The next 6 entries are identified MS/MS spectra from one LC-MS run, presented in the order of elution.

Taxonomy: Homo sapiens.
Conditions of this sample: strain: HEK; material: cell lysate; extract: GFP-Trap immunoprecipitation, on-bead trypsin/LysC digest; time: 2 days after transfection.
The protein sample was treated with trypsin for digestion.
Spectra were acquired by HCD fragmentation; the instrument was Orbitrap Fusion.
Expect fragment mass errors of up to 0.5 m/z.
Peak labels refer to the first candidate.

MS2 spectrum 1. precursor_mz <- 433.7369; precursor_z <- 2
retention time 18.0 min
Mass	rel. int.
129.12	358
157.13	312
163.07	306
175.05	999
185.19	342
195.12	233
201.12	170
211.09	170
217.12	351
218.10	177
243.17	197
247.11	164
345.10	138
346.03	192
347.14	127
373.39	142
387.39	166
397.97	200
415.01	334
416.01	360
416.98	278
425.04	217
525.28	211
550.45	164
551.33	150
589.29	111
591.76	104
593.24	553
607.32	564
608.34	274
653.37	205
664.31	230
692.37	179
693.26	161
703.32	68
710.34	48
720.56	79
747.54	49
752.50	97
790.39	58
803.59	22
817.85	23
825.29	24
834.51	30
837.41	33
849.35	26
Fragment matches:
y1+: 175.05
y4+: 550.45
y5+: 607.32
b5+: 593.24
b6+: 692.37
y1-H2O+: 157.13
y5-H2O+: 589.29
b2-NH3+: 243.17
a6+: 664.31
p-H2O++: 425.04
y5+ isotope: 608.34
Top hit: CRGYLVR
Chance of being right: 90%

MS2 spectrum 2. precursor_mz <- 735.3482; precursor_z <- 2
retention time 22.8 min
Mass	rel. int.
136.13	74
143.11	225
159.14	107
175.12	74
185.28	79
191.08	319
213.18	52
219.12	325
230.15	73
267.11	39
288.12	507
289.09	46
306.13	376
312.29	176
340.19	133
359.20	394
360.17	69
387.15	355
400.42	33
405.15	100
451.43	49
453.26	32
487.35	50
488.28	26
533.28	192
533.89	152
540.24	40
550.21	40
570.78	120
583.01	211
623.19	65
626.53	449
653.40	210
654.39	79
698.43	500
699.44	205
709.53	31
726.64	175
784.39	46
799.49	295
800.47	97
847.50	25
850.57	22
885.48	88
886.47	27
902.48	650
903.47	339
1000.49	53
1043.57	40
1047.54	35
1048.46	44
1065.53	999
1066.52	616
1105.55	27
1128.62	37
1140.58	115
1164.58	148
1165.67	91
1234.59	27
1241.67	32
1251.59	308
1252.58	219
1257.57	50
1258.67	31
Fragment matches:
y1+: 175.12
y3+: 359.20
y4+: 487.35
y6+: 698.43
y7+: 799.49
y7++: 400.42
y8+: 902.48
y9+: 1065.53
y9++: 533.28
y10+: 1164.58
y10++: 583.01
y11+: 1251.59
y11++: 626.53
b2+: 219.12
b3+: 306.13
b4+: 405.15
y8-NH3+: 885.48
y9-H2O+: 1047.54
y9-NH3+: 1048.46
y11-NH3+: 1234.59
b3-H2O+: 288.12
b4-H2O+: 387.15
b5-H2O+: 550.21
b6-H2O+: 653.40
a2+: 191.08
a5+: 540.24
p-H2O++: 726.64
Imm-Y: 136.13
y3+ isotope: 360.17
b6-H2O+ isotope: 654.39
y6+ isotope: 699.44
y7+ isotope: 800.47
y8-NH3+ isotope: 886.47
y8+ isotope: 903.47
y9+ isotope: 1066.52
y10+ isotope: 1165.67
y11+ isotope: 1252.58
Top hit: SMSVYCTPNKPSR
Chance of being right: 90%

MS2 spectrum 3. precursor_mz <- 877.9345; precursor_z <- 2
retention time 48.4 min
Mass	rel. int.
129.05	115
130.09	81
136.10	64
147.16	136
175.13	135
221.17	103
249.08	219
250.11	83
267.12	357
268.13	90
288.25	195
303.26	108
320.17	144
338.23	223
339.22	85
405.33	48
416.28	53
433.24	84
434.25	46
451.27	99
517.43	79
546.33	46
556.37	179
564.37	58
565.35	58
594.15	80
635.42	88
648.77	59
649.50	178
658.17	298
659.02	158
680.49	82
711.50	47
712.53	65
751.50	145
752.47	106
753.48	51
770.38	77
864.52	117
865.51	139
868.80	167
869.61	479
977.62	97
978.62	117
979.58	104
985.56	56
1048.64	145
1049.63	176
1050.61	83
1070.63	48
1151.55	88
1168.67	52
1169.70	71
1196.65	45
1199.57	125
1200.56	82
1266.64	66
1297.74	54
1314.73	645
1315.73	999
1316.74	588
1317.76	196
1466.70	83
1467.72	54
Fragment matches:
y1+: 175.13
y7+: 985.56
y10+: 1314.73
y10++: 658.17
b7+: 770.38
y10-NH3+: 1297.74
y10-H2O++: 648.77
y12-H2O+: 1466.70
a1+: 129.05
y4+ or b5+: 556.37
y9+ or b10+: 1199.57
p-H2O++: 868.80
Imm-Y: 136.10
Top hit: RNGIDVDKWDYFAR
Chance of being right: 90%

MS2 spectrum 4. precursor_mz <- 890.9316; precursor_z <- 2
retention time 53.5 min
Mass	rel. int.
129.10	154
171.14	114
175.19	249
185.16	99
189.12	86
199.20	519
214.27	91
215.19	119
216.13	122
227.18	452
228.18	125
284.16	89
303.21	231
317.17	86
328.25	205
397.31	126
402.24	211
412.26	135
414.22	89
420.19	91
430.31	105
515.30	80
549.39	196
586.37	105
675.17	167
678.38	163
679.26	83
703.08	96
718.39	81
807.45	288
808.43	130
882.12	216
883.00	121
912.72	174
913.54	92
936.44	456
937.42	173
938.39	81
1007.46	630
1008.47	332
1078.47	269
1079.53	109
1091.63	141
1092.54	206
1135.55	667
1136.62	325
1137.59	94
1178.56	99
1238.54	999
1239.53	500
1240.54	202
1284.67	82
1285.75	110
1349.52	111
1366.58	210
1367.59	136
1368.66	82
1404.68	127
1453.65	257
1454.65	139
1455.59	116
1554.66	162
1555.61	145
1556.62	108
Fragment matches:
y1+: 175.19
y2+: 303.21
y3+: 402.24
y4+: 549.39
y5+: 678.38
y6+: 807.45
y7+: 936.44
y8+: 1007.46
y9+: 1078.47
y10+: 1135.55
y11+: 1238.54
y12+: 1366.58
y13+: 1453.65
y14+: 1554.66
b2+: 227.18
b3+: 328.25
b4-H2O+: 397.31
a2+: 199.20
a5+: 515.30
p-H2O++: 882.12
y5+ isotope: 679.26
y6+ isotope: 808.43
y7+ isotope: 937.42
y8+ isotope: 1008.47
y9+ isotope: 1079.53
y10+ isotope: 1136.62
y11+ isotope: 1239.53
y12+ isotope: 1367.59
y13+ isotope: 1454.65
y14+ isotope: 1555.61
Top hit: LLTSQCGAAEEEFVQR
Chance of being right: 90%

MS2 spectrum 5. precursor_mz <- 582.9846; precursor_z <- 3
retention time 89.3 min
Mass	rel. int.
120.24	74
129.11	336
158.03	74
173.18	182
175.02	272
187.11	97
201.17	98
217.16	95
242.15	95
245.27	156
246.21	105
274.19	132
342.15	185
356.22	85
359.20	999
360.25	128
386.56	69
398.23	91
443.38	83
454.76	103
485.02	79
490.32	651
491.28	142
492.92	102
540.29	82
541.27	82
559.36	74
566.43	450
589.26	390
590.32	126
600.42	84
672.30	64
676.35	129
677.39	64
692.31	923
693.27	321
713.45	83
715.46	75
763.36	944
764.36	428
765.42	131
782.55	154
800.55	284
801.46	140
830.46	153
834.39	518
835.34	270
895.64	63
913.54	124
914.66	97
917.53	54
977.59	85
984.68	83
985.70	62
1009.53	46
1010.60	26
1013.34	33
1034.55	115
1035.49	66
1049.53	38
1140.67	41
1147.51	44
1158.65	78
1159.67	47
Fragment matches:
y1+: 175.02
y3+: 359.20
y4+: 490.32
y5+: 589.26
y6+: 692.31
y7+: 763.36
y8+: 834.39
y10+: 1034.55
y11+: 1147.51
b2+: 242.15
b3+: 356.22
b5+: 600.42
b6+: 713.45
b7+: 800.55
b8+: 913.54
b9+: 984.68
b9++: 492.92
b11+: 1158.65
y1-NH3+: 158.03
y3-NH3+: 342.15
b7-H2O+: 782.55
b11-H2O+: 1140.67
Imm-F: 120.24
y3+ isotope: 360.25
y4+ isotope: 491.28
y5+ isotope: 590.32
y6+ isotope: 693.27
y7+ isotope: 764.36
b7+ isotope: 801.46
y8+ isotope: 835.34
b9+ isotope: 985.70
y10+ isotope: 1035.49
b11+ isotope: 1159.67
Top hit: IKNPFLSLAACVMPSR
Chance of being right: 90%

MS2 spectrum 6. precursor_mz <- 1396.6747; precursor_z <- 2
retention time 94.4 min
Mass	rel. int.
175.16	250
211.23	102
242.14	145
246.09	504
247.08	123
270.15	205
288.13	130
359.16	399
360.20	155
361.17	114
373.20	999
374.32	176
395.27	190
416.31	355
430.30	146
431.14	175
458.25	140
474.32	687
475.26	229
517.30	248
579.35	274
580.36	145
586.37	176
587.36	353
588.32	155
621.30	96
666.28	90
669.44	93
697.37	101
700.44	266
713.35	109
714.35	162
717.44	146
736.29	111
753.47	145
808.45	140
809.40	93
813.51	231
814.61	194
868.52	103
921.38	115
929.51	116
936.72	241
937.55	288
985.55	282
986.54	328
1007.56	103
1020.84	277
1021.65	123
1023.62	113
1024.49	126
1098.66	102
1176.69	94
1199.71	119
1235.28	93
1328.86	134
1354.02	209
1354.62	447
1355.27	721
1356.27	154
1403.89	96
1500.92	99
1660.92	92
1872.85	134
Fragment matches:
y3+: 373.20
y4+: 474.32
y5+: 587.36
y6+: 700.44
y7+: 813.51
y9+: 985.55
y10+: 1098.66
y11+: 1199.71
y18++: 936.72
b3+: 288.13
b4+: 416.31
b5+: 579.35
b6+: 666.28
b7+: 753.47
b9+: 921.38
b3-H2O+: 270.15
b7-NH3+: 736.29
y1+ or b2+: 175.16
y3+ isotope: 374.32
y4+ isotope: 475.26
y5+ isotope: 588.32
Top hit: SSLQYSSPAPDGCGDQTLGDLLLTPTR
Chance of being right: 90%